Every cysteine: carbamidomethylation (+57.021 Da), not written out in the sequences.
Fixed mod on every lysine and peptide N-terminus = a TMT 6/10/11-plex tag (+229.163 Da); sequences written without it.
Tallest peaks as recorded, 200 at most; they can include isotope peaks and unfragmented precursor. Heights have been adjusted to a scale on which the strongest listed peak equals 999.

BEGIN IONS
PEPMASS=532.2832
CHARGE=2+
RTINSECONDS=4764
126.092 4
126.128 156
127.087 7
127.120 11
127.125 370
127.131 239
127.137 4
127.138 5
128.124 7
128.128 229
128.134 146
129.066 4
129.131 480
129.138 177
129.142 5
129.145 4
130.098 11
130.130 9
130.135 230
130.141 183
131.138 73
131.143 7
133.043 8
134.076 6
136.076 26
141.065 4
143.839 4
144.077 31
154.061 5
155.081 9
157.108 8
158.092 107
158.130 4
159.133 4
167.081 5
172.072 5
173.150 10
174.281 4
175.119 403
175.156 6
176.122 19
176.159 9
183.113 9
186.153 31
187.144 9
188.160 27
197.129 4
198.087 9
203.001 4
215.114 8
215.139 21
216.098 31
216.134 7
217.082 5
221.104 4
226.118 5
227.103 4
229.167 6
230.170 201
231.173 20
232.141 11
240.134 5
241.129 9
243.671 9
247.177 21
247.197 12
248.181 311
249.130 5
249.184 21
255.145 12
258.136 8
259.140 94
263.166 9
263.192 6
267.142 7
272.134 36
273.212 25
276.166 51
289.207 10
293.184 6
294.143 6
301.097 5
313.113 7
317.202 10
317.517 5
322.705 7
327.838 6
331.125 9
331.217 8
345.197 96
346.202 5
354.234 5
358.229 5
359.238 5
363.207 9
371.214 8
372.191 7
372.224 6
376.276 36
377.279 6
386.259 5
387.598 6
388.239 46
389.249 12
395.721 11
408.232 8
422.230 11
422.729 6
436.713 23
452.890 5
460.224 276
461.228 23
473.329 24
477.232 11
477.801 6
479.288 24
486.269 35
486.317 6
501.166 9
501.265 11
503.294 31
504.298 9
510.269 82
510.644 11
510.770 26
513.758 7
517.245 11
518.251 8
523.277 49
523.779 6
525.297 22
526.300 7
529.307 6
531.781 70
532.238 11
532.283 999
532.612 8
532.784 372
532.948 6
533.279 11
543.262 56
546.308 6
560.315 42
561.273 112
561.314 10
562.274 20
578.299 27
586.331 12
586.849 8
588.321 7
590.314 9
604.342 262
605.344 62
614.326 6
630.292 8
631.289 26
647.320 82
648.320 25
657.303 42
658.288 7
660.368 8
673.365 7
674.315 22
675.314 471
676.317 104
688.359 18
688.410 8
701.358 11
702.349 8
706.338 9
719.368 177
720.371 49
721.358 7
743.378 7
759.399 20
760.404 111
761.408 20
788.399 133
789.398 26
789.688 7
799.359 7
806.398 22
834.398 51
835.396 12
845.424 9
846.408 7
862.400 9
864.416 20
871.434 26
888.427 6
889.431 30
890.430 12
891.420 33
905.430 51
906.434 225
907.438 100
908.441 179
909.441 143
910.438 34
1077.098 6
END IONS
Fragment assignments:
126.128 → tag reporter
127.120 → tag reporter
127.125 → tag reporter
127.131 → tag reporter
127.137 → tag reporter
127.138 → tag reporter
128.124 → tag reporter
128.128 → tag reporter
128.134 → tag reporter
129.131 → tag reporter
129.138 → tag reporter
129.142 → tag reporter
129.145 → tag reporter
130.130 → tag reporter
130.135 → tag reporter
130.141 → tag reporter
131.138 → tag reporter
131.143 → tag reporter
157.108 → y1-H2O
158.092 → y1-NH3
175.119 → y1
176.122 → y1 isotope
187.144 → IT-CO internal
197.129 → IT-H2O internal
198.087 → TN-H2O internal
215.139 → IT internal
216.098 → TN internal
217.082 → DT internal
230.170 → cleaved tag
231.173 → cleaved tag isotope
259.140 → y2-NH3
276.166 → y2
313.113 → DTN-H2O internal
317.202 → a1
331.125 → DTN internal
345.197 → b1
346.202 → b1 isotope
372.224 → y3-NH3
389.249 → y3
460.224 → b2
461.228 → b2 isotope
486.269 → y4-NH3
503.294 → y4
504.298 → y4 isotope
523.277 → precursor-H2O++
523.779 → precursor-H2O++ isotope
532.283 → precursor++
532.784 → precursor++ isotope
543.262 → b3-H2O
561.273 → b3
562.274 → b3 isotope
586.331 → y5-H2O
604.342 → y5
605.344 → y5 isotope
647.320 → a4
648.320 → a4 isotope
657.303 → b4-H2O
658.288 → b4-NH3
675.314 → b4
676.317 → b4 isotope
701.358 → y6-H2O
719.368 → y6
720.371 → y6 isotope
760.404 → a5
761.408 → a5 isotope
788.399 → b5
789.398 → b5 isotope
871.434 → b6-H2O
Sequence: DDTNITR (0.99)
Calculated mass: 1062.5508 Da
Matched intensity: 73%
Cleavages seen: 6 of 6
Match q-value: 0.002
Protein's organism: Homo sapiens
Peptide ends: one end was not made by the enzyme
Order not fixed by the main ion series: none

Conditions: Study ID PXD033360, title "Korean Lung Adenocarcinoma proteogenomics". The sample was taken from Homo sapiens. The protein sample was treated with trypsin for digestion. Tandem mass spectra were obtained on Q Exactive by means of HCD fragmentation.